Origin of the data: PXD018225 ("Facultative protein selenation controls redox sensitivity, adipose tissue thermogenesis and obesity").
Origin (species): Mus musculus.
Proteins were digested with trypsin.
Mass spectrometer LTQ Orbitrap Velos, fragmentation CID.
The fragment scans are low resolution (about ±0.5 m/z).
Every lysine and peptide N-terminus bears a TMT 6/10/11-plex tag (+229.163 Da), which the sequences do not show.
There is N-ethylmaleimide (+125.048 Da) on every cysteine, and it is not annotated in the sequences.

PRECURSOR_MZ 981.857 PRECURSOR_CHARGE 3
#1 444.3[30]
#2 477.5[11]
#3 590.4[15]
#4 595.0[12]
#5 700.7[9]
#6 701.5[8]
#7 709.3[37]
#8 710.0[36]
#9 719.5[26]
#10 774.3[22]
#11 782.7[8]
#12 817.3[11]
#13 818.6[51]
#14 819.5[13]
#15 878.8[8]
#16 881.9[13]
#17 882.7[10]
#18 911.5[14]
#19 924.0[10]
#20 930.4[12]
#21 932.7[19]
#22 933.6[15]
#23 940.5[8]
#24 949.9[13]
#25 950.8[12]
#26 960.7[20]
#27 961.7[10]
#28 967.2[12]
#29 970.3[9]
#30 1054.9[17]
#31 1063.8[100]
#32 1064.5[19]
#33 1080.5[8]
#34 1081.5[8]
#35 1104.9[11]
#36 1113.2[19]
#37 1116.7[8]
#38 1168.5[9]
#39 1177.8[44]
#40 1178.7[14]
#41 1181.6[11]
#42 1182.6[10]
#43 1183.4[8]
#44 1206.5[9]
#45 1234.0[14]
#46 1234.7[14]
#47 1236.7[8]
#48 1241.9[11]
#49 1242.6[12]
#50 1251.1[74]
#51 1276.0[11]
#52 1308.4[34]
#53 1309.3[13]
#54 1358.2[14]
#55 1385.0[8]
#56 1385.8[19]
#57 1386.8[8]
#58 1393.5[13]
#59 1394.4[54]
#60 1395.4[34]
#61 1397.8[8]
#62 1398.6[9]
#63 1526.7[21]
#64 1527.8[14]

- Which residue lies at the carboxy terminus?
  K, lysine.

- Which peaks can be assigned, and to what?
  477.5 -> y2, 590.4 -> y3, 719.5 -> y4, 818.6 -> y5, 933.6 -> y6, 1080.5 -> y7, 1181.6 -> y8, 1397.8 -> y10, 1526.7 -> y11, 878.8 -> y13++, 1251.1 -> y18++, 1308.4 -> y19++, 444.3 -> b2, 595.0 -> b7++, 709.3 -> b9++, 817.3 -> b11++, 881.9 -> b12++, 932.7 -> b13++, 1063.8 -> b15++, 1113.2 -> b16++, 1177.8 -> b17++, 1234.0 -> b18++, 1241.9 -> y18-H2O++, 819.5 -> y5 13C, 1182.6 -> y8 13C, 1527.8 -> y11 13C

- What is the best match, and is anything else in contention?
  VDASTQKNDESETFDVELTK
Estimated confidence: almost certain
Other possibilities: none close

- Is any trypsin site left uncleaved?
  No cut occurred after K7, so the count is 1.

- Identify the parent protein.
  Multiple PDZ domain protein (Mpdz, Q8VBX6), residues 364 to 383.

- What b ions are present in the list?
  b2, b7, b9, b11, b12, b13, b15, b16, b17 and b18.

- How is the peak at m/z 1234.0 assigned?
  For m/z 1234.0, the assignment is b18++: the first 18 residues (VDASTQKNDESETFDVEL), charge 2+.